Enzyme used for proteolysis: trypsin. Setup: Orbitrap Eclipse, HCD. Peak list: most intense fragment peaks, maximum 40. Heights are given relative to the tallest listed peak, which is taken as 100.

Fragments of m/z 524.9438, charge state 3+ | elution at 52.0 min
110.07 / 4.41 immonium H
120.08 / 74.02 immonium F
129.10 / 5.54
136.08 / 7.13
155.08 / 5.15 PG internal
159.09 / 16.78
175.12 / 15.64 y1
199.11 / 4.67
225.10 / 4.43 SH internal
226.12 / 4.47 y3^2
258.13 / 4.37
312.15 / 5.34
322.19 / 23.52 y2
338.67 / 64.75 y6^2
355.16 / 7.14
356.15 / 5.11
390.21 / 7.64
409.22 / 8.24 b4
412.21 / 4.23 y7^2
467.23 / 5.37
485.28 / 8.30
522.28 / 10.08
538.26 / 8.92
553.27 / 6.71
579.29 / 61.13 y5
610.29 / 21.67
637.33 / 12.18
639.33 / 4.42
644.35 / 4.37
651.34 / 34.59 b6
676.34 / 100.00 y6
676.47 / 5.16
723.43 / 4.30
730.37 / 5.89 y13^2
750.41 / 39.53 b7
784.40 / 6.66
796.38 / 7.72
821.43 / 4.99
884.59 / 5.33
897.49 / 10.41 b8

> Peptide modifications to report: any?
Modifications to report: none.

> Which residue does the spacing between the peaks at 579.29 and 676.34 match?
The residue mass of proline (P) is 97.05, which matches the gap of 97.05.

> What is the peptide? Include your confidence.
IASHLEVFPGAEFR (0.99)

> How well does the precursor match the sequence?
The calculated value is m/z 524.9438, and the resulting error is 0.0 ppm.

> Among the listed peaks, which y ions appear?
y1, y2, y3, y5, y6, y7 and y13.

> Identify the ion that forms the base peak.
m/z 676.34 represents y6, namely the last 6 residues (PGAEFR), charge 1+.

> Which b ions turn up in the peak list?
b4, b6, b7 and b8.